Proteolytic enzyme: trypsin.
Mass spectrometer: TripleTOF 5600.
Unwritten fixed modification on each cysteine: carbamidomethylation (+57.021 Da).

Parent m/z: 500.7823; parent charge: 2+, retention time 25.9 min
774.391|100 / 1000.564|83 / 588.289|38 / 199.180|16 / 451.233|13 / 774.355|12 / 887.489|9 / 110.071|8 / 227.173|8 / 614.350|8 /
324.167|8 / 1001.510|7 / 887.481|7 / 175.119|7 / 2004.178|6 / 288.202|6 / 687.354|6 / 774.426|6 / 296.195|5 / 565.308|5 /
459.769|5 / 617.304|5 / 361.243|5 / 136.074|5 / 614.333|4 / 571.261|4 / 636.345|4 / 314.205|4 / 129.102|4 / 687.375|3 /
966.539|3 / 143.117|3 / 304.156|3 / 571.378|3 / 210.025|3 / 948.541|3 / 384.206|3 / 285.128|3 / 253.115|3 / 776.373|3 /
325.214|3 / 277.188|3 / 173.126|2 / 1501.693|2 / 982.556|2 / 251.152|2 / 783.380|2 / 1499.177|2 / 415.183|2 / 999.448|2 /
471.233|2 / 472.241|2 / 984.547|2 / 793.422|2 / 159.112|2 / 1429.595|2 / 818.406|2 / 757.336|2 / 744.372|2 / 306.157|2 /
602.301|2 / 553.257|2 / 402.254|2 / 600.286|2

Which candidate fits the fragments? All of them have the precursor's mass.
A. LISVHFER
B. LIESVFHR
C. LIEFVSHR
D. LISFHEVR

Which one? A, LISVHFER. Counting the matched b and y ions gives 9 for A, 4 for B, 4 for C and 6 for D.

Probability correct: 0.99
Assigned peaks: y(1) 175.119; y(2) 304.156; y(3) 451.233; y(4) 588.289; y(5) 687.354; y(6) 774.391; y(7) 887.481; b(2) 227.173; b(3) 314.205; y(4)-NH3 571.261; b(3)-H2O 296.195; a(2) 199.180; int(SVH-H2O) 306.157; int(SVH) 324.167; int(VHF) 384.206; int(SVHF) 471.233; immonium H 110.071